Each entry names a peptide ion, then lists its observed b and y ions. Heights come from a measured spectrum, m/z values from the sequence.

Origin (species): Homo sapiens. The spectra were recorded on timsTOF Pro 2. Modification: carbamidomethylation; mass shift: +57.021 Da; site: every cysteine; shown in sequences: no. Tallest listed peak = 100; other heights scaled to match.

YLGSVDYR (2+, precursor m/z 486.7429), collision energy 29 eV
277.155 26 b2
338.182 46 y2
453.209 31 y3
552.278 67 y4
639.310 17 y5
696.331 100 y6
809.415 47 y7

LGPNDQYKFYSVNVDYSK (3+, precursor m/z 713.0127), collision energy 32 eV
397.208 38 y3
497.235 21 b5
512.235 34 y4
611.293 40 y10²⁺
611.304 100 y5
613.796 33 b10²⁺
657.312 36 b11²⁺
706.846 36 b12²⁺
725.346 33 y6
756.872 22 y12²⁺
763.867 24 b13²⁺
788.357 6 b7
820.901 13 y13²⁺
824.415 23 y7
878.415 43 y14²⁺
911.447 16 y8
916.452 18 b8
935.436 46 y15²⁺
983.963 22 y16²⁺
995.963 31 b17²⁺
1012.473 44 y17²⁺
1063.521 12 b9
1074.510 27 y9

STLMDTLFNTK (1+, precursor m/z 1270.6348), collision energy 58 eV
248.160 69 y2
302.171 62 b3
362.203 58 y3
433.212 27 b4
509.272 100 y4
548.238 43 b5
622.356 50 y5
649.286 45 b6
723.404 74 y6
762.370 57 b7
838.430 50 y7
909.439 51 b8
969.471 50 y8
1023.482 51 b9
1082.555 19 y9
1124.529 45 b10